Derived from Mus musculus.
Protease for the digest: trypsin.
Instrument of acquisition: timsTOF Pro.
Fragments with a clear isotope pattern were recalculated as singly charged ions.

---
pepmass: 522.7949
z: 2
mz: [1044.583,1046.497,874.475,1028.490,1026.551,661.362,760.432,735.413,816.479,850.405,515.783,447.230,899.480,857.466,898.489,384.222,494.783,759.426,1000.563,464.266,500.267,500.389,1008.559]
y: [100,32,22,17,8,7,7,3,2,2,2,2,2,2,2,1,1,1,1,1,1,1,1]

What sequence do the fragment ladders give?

A neutral mass of 1043.575 Da follows from the precursor at m/z 522.7949 with charge 2+.

y ions, from the C-terminus, starting at water plus a proton (19.018):
y(n) 447.230: +428.212 = unidentified residues
y(n) 661.362: +214.132 = perhaps L/I + T (order unknown)
y(n) 760.432: +99.070 = V
y(n) 874.475: +114.043 = N
Delta mass, final y ion to intact peptide (MH+): 170.11 = perhaps A + V, or G + L/I (order unknown)

With a proton (1.007) as the starting point, the b ladder from the N-terminus reads:
b(n) 384.222: +383.215 = unidentified residues
b(n) 735.413: +351.191 = unidentified residues
b(n) 898.489: +163.076 = Y
Subtract the last b ion from the whole peptide (MH+, less water): 128.08 = K

Joining the ladders at b 735.413 and y 447.230: 137.05 = H

Putting the steps together: [gap 170.11]NV[gap 214.132]HYK. This is not a full sequence.

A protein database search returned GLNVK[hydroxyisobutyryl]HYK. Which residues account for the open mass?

The gap of 170.11 is GL, calculated 170.106.
The gap of 214.132 is K[hydroxyisobutyryl], calculated 214.132.
Whole peptide: calculated 1043.576 Da, measured 1043.575.

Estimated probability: 90%
Annotated peaks: b4 (384.222), y3 (447.230), y4 (661.362), b6 (735.413), y5 (760.432), y6 (874.475), b7 (898.489), parent (1044.583)